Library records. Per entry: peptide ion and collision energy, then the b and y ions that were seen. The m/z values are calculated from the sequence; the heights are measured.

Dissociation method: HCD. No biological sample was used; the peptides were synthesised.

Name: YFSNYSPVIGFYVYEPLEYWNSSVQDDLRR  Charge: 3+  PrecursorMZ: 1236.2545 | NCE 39
175.119	100	y1
280.169	5	y4 2+
311.139	76	b2
331.220	6	y2
398.171	21	b3
444.304	73	y3
512.214	19	b4
559.331	49	y4
595.300	4	y10 2+
674.358	5	y5
675.277	12	b5
688.339	7	y11 2+
762.309	4	b6
769.871	17	y12 2+
834.392	5	y13 2+
939.461	47	y15 2+
1003.982	5	y16 2+
1075.549	5	y9
1085.514	8	y17 2+
1135.048	5	y18 2+
1216.579	6	y19 2+
1318.624	17	y21 2+
1375.671	22	y11
1473.227	9	y24 2+

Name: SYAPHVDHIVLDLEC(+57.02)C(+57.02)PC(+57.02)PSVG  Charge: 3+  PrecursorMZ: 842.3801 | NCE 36
175.108	13	y2
251.103	23	b2
262.140	5	y3
322.140	12	b3
359.193	36	y4
454.206	7	b8 2+
510.749	18	b9 2+
556.251	6	b5
560.283	23	b10 2+
616.276	6	y6
616.825	8	b11 2+
655.320	10	b6
674.338	100	b12 2+
730.880	25	b13 2+
795.402	27	b14 2+
875.417	7	b15 2+
907.406	32	b8
1020.490	20	b9
1119.558	25	b10
1232.642	12	b11
1347.669	18	b12
1460.753	5	b13
1589.796	9	b14

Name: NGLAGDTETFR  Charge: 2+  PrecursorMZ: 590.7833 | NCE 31
172.072	37	b2
175.119	4	y1
285.156	49	b3
322.187	1	y2
327.166	1	y5 2+
356.193	4	b4
423.235	5	y3
448.709	1	y8 2+
505.251	1	y9 2+
552.278	4	y4
653.325	22	y5
768.352	8	y6
825.374	57	y7
896.411	100	y8
1009.495	6	y9
1066.516	2	y10

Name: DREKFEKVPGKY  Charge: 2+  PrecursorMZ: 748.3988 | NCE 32
182.081	2	y1
272.135	2	b2
310.176	21	y2
367.198	12	y3
401.178	2	b3
464.250	100	y4
467.243	4	b7 2+
516.777	8	b8 2+
529.273	2	b4
563.319	6	y5
565.304	8	b9 2+
593.814	3	b10 2+
657.862	35	b11 2+
690.885	12	y11 2+
805.384	10	b6
933.479	32	b7
1032.547	85	b8
1186.621	4	b10

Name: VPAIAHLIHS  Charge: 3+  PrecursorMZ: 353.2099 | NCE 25
106.050	10	y1
197.128	6	b2
235.142	1	y4 2+
243.109	46	y2
268.166	1	b3
295.176	1	b6 2+
303.672	14	y5 2+
339.190	22	y6 2+
356.193	15	y3
381.250	1	b4
395.732	30	y7 2+
431.251	69	y8 2+
452.287	1	b5
469.277	18	y4
476.790	1	b9 2+
479.777	100	y9 2+
589.346	1	b6
606.336	15	y5
677.373	24	y6
702.430	1	b7
790.457	13	y7
815.514	1	b8
861.494	9	y8

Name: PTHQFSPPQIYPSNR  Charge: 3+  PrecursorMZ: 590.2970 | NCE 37
175.119	13	y1
237.127	13	y4 2+
289.162	2	y2
306.150	2	b5 2+
318.659	4	y5 2+
336.167	4	b3
349.666	9	b6 2+
376.194	12	y3
398.193	29	b7 2+
446.719	8	b8 2+
464.225	13	b4
473.247	100	y4
487.756	5	y8 2+
510.749	6	b9 2+
536.283	12	y9 2+
611.294	9	b5
636.310	66	y5
698.326	33	b6
749.394	48	y6
795.378	6	b7
877.453	14	y7
974.505	23	y8
1020.490	13	b9
1071.558	1	y9
1133.574	1	b10

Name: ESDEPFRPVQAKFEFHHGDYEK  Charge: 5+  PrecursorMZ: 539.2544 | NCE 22
147.113	12	y1
217.082	16	b2
332.109	8	b3
374.667	31	y6 2+
436.860	3	y10 3+
439.219	7	y3
479.558	2	y11 3+
503.237	6	y12 3+
516.730	18	y8 2+
529.251	11	b9 2+
545.923	9	y13 3+
554.270	9	b14 3+
578.946	5	y14 3+
611.297	100	y15 3+
654.786	8	y10 2+
744.704	17	y18 3+
748.326	4	y6
754.352	4	y12 2+